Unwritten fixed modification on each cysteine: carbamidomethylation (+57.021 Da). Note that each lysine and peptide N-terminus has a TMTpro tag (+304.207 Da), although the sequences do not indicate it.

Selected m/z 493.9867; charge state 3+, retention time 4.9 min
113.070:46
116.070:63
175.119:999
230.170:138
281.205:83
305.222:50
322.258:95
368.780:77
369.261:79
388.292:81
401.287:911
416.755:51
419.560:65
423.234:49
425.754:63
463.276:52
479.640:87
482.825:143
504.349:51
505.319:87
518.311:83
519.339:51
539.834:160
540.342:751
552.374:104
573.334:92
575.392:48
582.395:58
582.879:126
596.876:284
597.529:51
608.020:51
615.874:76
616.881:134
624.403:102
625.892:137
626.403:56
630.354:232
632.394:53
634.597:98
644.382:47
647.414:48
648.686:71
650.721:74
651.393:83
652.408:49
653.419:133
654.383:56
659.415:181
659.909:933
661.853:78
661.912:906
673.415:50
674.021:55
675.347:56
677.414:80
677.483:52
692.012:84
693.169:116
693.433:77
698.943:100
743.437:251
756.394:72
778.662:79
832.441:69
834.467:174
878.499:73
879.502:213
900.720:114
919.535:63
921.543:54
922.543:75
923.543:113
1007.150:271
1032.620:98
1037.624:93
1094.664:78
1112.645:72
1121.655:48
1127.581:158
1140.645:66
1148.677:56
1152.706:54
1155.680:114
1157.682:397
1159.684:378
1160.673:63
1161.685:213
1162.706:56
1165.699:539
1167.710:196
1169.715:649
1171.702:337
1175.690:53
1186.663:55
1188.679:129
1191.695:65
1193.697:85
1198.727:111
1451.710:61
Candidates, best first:
  KLGGDLLR (99%)
Elemental formula: C54[13C]14H120N14[15N]4O17
Calculated mass: 1478.9430 Da
Explained intensity: 26%
Bond coverage: 7 of 7
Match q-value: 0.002
Protein match: Integrin beta-2 (ITGB2, P05107)
Location: 148-155
Observed mass: 1478.938 Da
Ions assigned: 175.119 y1, 369.261 b1^2, 401.287 y3, 482.825 b4^2, 540.342 b5^2, 573.334 y5, 596.876 b6^2, 630.354 y6, 653.419 b7^2, 743.437 y7

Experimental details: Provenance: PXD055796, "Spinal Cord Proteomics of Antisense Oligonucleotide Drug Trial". Sample origin: Homo sapiens. Digestion: trypsin. The instrument in this experiment was Orbitrap Astral; ions were fragmented by HCD.